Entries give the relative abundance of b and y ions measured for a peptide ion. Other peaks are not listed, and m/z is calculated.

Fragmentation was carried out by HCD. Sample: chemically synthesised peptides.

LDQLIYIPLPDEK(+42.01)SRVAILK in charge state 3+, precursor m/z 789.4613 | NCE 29
147.113 6 y1
229.118 8 b2
260.197 9 y2
357.177 63 b3
373.281 2 y3
444.318 1 y4
470.261 34 b4
543.338 2 y9++
583.345 9 b5
649.377 41 y11++
705.919 3 y12++
746.408 8 b6
754.446 100 y13++
786.520 2 y7
810.988 21 y14++
859.492 1 b7
892.519 22 y15++
949.062 11 y16++
956.625 1 y8
1005.604 3 y17++
1085.668 2 y9
1200.695 1 y10
1297.747 19 y11
1507.884 12 y13

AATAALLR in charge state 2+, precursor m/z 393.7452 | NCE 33
143.081 29 b2
175.119 41 y1
244.129 17 b3
272.184 3 y5++
288.203 15 y2
315.166 2 b4
401.287 31 y3
472.324 100 y4
543.361 72 y5
644.409 65 y6
715.446 15 y7

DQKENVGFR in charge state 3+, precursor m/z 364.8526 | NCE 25
175.119 12 y1
244.093 3 b2
322.187 9 y2
372.188 2 b3
379.209 52 y3
425.233 8 y7++
478.277 5 y4
489.262 100 y8++
501.230 2 b4
592.320 3 y5
615.273 9 b5
721.363 3 y6

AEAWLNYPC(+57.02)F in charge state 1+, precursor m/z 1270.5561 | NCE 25
201.087 2 b2
272.124 4 b3
326.117 6 y2
423.170 99 y3
458.203 10 b4
571.287 13 b5
586.233 48 y4
685.330 15 b6
700.276 11 y5
813.360 12 y6
848.394 100 b7
945.446 3 b8
999.439 5 y7
1070.476 2 y8
1105.477 2 b9

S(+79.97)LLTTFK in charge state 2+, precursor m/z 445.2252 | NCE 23
147.113 6 y1
281.090 6 b2
294.181 5 y2
305.184 10 y5++
361.726 1 y6++
394.174 6 b3
395.229 9 y3
496.277 63 y4
609.361 100 y5
722.445 15 y6

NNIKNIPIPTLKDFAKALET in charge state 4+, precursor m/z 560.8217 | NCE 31
120.066 10 y1
229.093 10 b2
249.108 2 y2
342.177 9 b3
349.203 5 b6++
397.730 19 b7++
445.250 10 y12+++
470.272 5 b4
561.324 42 y5
584.315 19 b5
618.845 3 y11++
632.361 3 y6
667.372 100 y12++
697.399 37 b6
723.914 6 y13++
772.440 8 y14++
794.452 3 b7
894.457 7 y8
907.536 4 b8
1022.552 5 y9

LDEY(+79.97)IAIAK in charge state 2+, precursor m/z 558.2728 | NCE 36
147.113 50 y1
218.150 100 y2
229.118 55 b2
331.234 54 y3
358.161 14 b3
402.271 71 y4
444.217 3 y7++
501.731 1 y8++
515.355 38 y5
601.191 66 b4
714.275 6 b5
758.385 34 y6
785.312 14 b6
887.427 34 y7
1002.454 77 y8

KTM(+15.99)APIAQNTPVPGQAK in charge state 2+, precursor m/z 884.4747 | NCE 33
147.113 4 y1
218.150 6 y2
230.150 1 b2
346.208 4 y3
377.185 2 b3
403.230 7 y4
448.222 6 b4
500.283 100 y5
536.776 2 b10++
599.351 2 y6
658.359 4 b6
660.867 2 y13++
696.404 18 y7
729.396 3 b7
797.452 5 y8
857.455 2 b8
911.495 5 y9
971.498 1 b9
1039.553 3 y10
1072.546 4 b10
1110.590 9 y11
1223.674 2 y12
1268.667 10 b12
1320.727 14 y13
1391.764 3 y14

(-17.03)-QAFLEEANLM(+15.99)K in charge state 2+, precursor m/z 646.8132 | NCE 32
147.113 20 y1
183.076 3 b2
294.148 41 y2
330.145 45 b3
407.232 20 y3
443.229 38 b4
482.244 4 y8++
521.275 30 y4
572.271 12 b5
592.312 48 y5
701.314 5 b6
721.355 87 y6
772.351 3 b7
850.398 100 y7
963.482 14 y8
999.478 4 b9

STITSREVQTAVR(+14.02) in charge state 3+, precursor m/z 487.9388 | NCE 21
189.087 17 b2
189.135 1 y1
302.171 1 b3
359.240 3 y3
388.201 1 b7++
403.219 1 b4
437.735 2 b8++
460.288 9 y4
486.783 1 y8++
501.764 3 b9++
530.299 21 y9++
580.823 100 y10++
588.346 9 y5
637.365 99 y11++
687.889 1 y12++
775.394 4 b7
874.463 2 b8